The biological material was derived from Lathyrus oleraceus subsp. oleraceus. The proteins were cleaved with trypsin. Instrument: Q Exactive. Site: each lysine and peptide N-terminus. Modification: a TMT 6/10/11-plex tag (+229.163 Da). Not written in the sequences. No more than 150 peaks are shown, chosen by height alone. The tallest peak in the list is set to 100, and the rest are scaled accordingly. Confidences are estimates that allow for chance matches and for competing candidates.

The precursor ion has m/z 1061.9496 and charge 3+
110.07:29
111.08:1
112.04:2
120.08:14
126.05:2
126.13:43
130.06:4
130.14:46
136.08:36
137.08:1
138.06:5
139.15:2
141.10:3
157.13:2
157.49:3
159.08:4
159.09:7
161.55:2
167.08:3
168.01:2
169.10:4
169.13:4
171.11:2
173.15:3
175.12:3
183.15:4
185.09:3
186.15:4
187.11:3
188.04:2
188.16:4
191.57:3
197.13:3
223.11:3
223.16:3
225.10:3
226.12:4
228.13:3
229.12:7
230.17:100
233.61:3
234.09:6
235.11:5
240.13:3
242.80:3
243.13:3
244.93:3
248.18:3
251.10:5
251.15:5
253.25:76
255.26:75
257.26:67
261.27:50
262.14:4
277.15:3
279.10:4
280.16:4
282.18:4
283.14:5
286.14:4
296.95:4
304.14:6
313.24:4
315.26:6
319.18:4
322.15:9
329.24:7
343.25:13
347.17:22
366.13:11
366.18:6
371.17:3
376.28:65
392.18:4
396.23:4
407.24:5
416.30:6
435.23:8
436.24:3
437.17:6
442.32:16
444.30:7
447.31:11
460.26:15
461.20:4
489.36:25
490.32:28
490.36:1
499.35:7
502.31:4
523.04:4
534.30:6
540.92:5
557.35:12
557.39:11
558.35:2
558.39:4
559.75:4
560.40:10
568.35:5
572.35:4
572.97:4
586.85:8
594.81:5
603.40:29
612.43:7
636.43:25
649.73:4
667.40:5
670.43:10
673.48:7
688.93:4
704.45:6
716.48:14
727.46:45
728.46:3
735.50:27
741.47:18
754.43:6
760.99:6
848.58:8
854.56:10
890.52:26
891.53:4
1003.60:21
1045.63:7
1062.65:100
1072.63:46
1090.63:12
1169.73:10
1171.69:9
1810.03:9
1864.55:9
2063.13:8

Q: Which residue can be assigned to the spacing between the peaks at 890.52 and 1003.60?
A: The peaks are 113.08 apart, matching leucine or isoleucine (L/I) with residue mass 113.08.

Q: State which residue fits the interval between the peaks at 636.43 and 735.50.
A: Spacing 99.07 -> valine (V), residue mass 99.07.

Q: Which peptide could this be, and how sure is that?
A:
#1 LVGIDYLSVASYDYLIPSHLVFLK - 99%

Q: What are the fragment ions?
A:
m/z 376.28: y_1
m/z 489.36: y_2
m/z 636.43: y_3
m/z 735.50: y_4
m/z 848.58: y_5
m/z 1169.73: y_8
m/z 343.25: b_1
m/z 442.32: b_2
m/z 499.35: b_3
m/z 612.43: b_4
m/z 727.46: b_5
m/z 890.52: b_6
m/z 1003.60: b_7
m/z 1090.63: b_8
m/z 1072.63: b_8-H2O
m/z 1171.69: b_9-H2O
m/z 315.26: a_1
m/z 286.14: int(GID)
m/z 304.14: int(PSH-H2O)
m/z 322.15: int(PSH)
m/z 366.13: int(SYD)
m/z 392.18: int(IDY)
m/z 435.23: int(IPSH)
m/z 437.17: int(ASYD)
m/z 534.30: int(PSHLV)
m/z 110.07: immonium H
m/z 120.08: immonium F
m/z 136.08: immonium Y
m/z 230.17: tag ion
m/z 126.13: tag reporter
m/z 130.14: tag reporter
m/z 111.08: immonium H iso1
m/z 137.08: immonium Y iso1
m/z 436.24: int(IPSH) iso1
m/z 728.46: b_5 iso1
m/z 891.53: b_6 iso1

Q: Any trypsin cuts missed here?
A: No.

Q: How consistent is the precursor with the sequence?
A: The theoretical m/z is 1061.9418, which gives an error of +7.3 ppm.

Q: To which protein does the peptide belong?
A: Cyclase-like protein 2 (KIW84_065898, A0A9D4WFZ1, Pisum sativum), residues 186 to 209.

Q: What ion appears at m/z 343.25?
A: m/z 343.25 is identified as b_1, representing the first residue (L), charge 1+.